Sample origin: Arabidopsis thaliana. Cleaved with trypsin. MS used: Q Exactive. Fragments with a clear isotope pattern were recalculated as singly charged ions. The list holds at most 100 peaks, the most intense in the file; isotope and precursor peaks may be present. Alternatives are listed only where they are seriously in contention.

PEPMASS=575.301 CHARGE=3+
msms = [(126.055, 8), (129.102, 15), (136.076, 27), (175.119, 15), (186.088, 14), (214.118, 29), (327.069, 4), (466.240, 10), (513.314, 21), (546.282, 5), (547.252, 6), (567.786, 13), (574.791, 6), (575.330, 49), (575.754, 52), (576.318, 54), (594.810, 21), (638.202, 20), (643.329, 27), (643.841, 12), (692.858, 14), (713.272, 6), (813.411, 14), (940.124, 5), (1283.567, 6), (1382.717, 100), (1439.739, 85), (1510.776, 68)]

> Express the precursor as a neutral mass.
Computed: 1722.881 Da. Method: (m/z − 1.00728) × 3.

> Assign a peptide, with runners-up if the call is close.
VNAGPPPPKREDGFSR (near certain)

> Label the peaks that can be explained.
y12 1382.717
y13 1439.739
y14 1510.776
b2 214.118
y11++ 643.329
y10++ 594.810
y1 175.119
internal-NA 186.088
y4 466.240
y9++ 546.282

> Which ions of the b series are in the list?
b2.